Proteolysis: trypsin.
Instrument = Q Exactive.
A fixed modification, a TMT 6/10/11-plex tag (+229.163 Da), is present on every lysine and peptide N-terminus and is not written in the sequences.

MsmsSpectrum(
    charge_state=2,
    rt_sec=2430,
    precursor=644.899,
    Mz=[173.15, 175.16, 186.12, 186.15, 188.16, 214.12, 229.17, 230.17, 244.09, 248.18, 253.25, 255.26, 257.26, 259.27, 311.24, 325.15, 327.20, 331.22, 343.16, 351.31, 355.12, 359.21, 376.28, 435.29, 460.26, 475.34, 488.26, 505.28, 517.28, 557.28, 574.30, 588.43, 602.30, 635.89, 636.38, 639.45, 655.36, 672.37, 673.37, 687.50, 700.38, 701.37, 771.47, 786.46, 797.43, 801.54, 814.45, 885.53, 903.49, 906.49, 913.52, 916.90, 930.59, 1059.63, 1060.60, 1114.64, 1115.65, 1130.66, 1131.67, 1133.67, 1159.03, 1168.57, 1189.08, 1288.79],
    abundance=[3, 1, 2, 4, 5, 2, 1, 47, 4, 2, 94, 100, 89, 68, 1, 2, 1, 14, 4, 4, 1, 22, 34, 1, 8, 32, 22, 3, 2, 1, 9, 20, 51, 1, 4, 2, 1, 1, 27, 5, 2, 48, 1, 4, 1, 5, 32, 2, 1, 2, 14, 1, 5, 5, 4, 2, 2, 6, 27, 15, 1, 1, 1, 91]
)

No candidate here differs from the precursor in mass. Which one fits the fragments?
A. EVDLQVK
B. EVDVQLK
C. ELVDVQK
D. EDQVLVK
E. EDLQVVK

Candidate D, EDQVLVK. Series b and y, matched ions: 6 for A, 5 for B, 4 for C, 10 for D and 6 for E.

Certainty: probable, 95%
Interpreted peaks: 376.28 = y1, 475.34 = y2, 588.43 = y3, 687.50 = y4, 930.59 = y6, 359.21 = b1, 602.30 = b3, 701.37 = b4, 814.45 = b5, 913.52 = b6, 797.43 = b5-NH3, 331.22 = a1, 574.30 = a3, 673.37 = a4, 786.46 = a5, 885.53 = a6, 635.89 = p-H2O^2+, 636.38 = p-NH3^2+, 1288.79 = p, 343.16 = internal-DQV, 230.17 = intact tag